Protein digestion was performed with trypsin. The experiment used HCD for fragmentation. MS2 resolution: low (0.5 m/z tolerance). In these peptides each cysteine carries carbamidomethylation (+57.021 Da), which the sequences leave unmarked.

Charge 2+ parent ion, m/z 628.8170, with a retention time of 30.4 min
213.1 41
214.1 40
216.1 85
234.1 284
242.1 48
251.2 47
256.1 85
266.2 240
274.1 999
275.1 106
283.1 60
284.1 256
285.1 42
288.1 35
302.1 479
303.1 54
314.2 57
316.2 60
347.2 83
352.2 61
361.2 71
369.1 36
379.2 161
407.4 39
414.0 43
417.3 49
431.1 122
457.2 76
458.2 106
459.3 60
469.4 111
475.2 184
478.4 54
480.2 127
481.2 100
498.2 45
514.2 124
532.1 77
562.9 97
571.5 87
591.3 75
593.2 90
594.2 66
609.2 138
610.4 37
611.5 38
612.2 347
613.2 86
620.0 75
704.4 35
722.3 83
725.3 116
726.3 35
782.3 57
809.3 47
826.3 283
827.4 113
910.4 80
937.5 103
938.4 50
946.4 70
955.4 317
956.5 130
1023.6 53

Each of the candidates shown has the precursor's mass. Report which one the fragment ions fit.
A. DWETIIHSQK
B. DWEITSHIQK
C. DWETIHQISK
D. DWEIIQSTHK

The answer is DWETIHQISK, option C. Ion matches (b and y): 11 for A, 9 for B, 16 for C and 8 for D.

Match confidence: secure, 99%
Peaks accounted for: a2+ = 274.1; b2+ = 302.1; y5+ = 612.2; y8+ = 955.4; y2+ = 234.1; y7+ = 826.3; b2-H2O+ = 284.1; y4+ = 475.2; y8+ isotope = 956.5; b4-H2O+ = 514.2; b3+ = 431.1; y6+ = 725.3; y7+ isotope = 827.4; y8-H2O++ = 469.4; y4-NH3+ = 458.2; y8-H2O+ = 937.5; y9++ = 571.5; y5+ isotope = 613.2; y2-H2O+ = 216.1; y3+ = 347.2; b7+ = 910.4; b4+ = 532.1; y4-H2O+ = 457.2; b6+ = 782.3; y8++ = 478.4; y7-NH3+ = 809.3; y6+ isotope = 726.3